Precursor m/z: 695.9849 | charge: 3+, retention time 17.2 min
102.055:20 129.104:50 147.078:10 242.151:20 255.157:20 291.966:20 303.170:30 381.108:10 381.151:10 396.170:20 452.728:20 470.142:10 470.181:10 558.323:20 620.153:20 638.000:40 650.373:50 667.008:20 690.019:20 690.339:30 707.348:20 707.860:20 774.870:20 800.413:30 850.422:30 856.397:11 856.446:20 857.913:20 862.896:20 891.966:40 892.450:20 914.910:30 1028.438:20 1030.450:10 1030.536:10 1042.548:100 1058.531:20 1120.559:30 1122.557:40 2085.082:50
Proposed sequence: AGENDGENQIMNYPLHQR - fairly confident
PTMs: none
Theoretical neutral mass: 2084.9334 Da
Cleavages seen: 5 of 17
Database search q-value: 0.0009
Neutral mass: 2084.933 Da
Residues whose order the peaks leave open: A1-E3, D5-E7, N8-I10, M11-Y13, P14-R18
Explained peaks: y5 650.373, y15^2 914.910, immonium E 102.055, y11^2 707.348, y14^2 857.913, b10 1028.438, y8 1058.531

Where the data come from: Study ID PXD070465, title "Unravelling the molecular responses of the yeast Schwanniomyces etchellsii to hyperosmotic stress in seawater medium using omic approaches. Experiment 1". The sample: organism: Schwanniomyces etchellsii; strain: CECT 11406; material: yeast cells. Protease: trypsin. The data come from TripleTOF 6600+.